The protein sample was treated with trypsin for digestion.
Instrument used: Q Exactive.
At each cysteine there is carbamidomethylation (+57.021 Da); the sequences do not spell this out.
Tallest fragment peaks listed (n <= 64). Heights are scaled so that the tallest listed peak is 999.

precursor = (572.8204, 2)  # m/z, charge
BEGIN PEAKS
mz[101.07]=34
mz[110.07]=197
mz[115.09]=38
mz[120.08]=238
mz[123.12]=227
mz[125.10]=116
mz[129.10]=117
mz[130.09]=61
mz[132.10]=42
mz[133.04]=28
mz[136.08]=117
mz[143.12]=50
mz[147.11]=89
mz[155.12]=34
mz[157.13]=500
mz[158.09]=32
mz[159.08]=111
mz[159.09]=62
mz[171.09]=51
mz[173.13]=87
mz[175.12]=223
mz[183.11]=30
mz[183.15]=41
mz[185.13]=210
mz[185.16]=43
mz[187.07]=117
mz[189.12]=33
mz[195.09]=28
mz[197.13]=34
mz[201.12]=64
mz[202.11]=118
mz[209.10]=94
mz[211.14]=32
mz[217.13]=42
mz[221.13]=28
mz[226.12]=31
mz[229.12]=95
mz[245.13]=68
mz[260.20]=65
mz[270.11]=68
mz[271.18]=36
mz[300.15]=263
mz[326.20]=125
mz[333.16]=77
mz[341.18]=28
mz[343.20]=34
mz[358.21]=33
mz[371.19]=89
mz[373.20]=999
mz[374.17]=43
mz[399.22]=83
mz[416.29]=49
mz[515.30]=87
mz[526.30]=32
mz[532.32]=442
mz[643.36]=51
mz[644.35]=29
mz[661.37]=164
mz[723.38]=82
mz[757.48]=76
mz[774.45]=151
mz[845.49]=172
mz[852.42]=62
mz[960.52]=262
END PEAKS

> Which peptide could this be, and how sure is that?
ALDAIEPFLR 0.99

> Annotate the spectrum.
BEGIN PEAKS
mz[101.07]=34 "n/a"
mz[110.07]=197 "n/a"
mz[115.09]=38 "n/a"
mz[120.08]=238 "imm F"
mz[123.12]=227 "n/a"
mz[125.10]=116 "n/a"
mz[129.10]=117 "n/a"
mz[130.09]=61 "n/a"
mz[132.10]=42 "n/a"
mz[133.04]=28 "n/a"
mz[136.08]=117 "n/a"
mz[143.12]=50 "n/a"
mz[147.11]=89 "n/a"
mz[155.12]=34 "n/a"
mz[157.13]=500 "a2"
mz[158.09]=32 "y1-NH3"
mz[159.08]=111 "internal DA-CO"
mz[159.09]=62 "n/a"
mz[171.09]=51 "n/a"
mz[173.13]=87 "n/a"
mz[175.12]=223 "y1"
mz[183.11]=30 "n/a"
mz[183.15]=41 "n/a"
mz[185.13]=210 "b2"
mz[185.16]=43 "n/a"
mz[187.07]=117 "internal DA"
mz[189.12]=33 "n/a"
mz[195.09]=28 "n/a"
mz[197.13]=34 "n/a"
mz[201.12]=64 "internal LD-CO"
mz[202.11]=118 "n/a"
mz[209.10]=94 "n/a"
mz[211.14]=32 "n/a"
mz[217.13]=42 "internal PF-CO"
mz[221.13]=28 "n/a"
mz[226.12]=31 "n/a"
mz[229.12]=95 "internal LD"
mz[245.13]=68 "internal PF"
mz[260.20]=65 "n/a"
mz[270.11]=68 "n/a"
mz[271.18]=36 "y2-NH3"
mz[300.15]=263 "b3"
mz[326.20]=125 "n/a"
mz[333.16]=77 "n/a"
mz[341.18]=28 "n/a"
mz[343.20]=34 "a4"
mz[358.21]=33 "internal PFL"
mz[371.19]=89 "b4"
mz[373.20]=999 "n/a"
mz[374.17]=43 "internal EPF"
mz[399.22]=83 "n/a"
mz[416.29]=49 "n/a"
mz[515.30]=87 "y4-NH3"
mz[526.30]=32 "n/a"
mz[532.32]=442 "y4"
mz[643.36]=51 "y5-H2O"
mz[644.35]=29 "y5-NH3"
mz[661.37]=164 "y5"
mz[723.38]=82 "n/a"
mz[757.48]=76 "n/a"
mz[774.45]=151 "y6"
mz[845.49]=172 "y7"
mz[852.42]=62 "n/a"
mz[960.52]=262 "y8"
END PEAKS